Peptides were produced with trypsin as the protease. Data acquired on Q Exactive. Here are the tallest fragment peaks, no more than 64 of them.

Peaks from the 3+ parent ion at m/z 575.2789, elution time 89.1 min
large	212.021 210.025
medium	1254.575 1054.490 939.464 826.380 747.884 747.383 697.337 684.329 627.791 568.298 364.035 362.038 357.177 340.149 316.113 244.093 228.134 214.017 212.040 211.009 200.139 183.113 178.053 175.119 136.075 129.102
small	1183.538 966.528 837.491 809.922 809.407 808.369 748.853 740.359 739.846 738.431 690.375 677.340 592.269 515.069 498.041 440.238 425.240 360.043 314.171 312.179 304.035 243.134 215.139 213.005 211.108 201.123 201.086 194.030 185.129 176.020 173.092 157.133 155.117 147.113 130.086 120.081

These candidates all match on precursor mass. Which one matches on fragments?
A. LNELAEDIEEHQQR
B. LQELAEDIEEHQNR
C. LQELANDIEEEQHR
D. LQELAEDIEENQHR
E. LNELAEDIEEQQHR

Choice E, LNELAEDIEEQQHR. b and y ions with a match: 14 for A, 1 for B, 3 for C, 3 for D and 16 for E.

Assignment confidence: confident
Ions assigned: 175.119 [y1], 200.139 [a2], 211.108 [b2-17], 228.134 [b2], 312.179 [y2], 314.171 [internal ELA], 316.113 [internal AED], 340.149 [b3-17], 357.177 [b3], 440.238 [y3], 568.298 [y4], 592.269 [y9(2+)], 627.791 [y10(2+)], 684.329 [y11(2+)], 697.337 [y5], 739.846 [y12-18(2+)], 748.853 [y12(2+)], 808.369 [y6-18], 826.380 [y6], 939.464 [y7], 1054.490 [y8], 1183.538 [y9], 1254.575 [y10]